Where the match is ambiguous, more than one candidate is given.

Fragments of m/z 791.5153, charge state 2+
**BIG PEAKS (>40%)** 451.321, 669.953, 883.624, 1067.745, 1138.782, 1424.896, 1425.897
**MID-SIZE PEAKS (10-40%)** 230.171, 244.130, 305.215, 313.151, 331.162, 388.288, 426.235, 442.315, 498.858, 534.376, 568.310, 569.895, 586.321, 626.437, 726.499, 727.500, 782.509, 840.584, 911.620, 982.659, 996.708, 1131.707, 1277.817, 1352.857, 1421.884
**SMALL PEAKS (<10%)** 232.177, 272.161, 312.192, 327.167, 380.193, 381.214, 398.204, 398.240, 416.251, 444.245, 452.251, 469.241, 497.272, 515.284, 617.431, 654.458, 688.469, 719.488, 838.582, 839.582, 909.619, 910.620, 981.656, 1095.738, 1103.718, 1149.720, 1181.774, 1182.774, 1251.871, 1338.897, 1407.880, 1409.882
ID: SGVSLAALK(+304.21)K(+304.21) [99%]
Mods: a TMTpro tag on K9 and a TMTpro tag on K10 | Formula: C59[13C]14H130N14[15N]4O19 | Calculated mass: 1581.0111 Da | Precursor mass error: +3.1 ppm | Order not shown by the fragments: S1-G2
Annotated peaks: y1 = 451.321 | y2 = 883.624 | y3 = 996.708 | y4 = 1067.745 | y5 = 1138.782 | y5^2+ = 569.895 | y6 = 1251.871 | y6^2+ = 626.437 | y7 = 1338.897 | y7^2+ = 669.953 | y8^2+ = 719.488 | b3 = 244.130 | b4 = 331.162 | b5 = 444.245 | b6 = 515.284 | b7 = 586.321 | b9 = 1131.707 | b4-H2O = 313.151 | b5-H2O = 426.235 | b6-H2O = 497.272 | b7-H2O = 568.310 | a5 = 416.251 | a9 = 1103.718 | precursor-H2O^2+ = 782.509 | internal SLA = 272.161 | internal ALK(+304.21) = 617.431 | internal AALK(+304.21) = 688.469 | cleaved tag = 305.215

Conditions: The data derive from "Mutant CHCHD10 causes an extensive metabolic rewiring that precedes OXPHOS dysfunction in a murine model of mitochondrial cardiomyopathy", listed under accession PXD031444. The sample originates from Mus musculus. Experimental condition: material: heart. The peptides come from proteins digested with trypsin. Mass spectrometer Orbitrap Fusion Lumos, fragmentation HCD.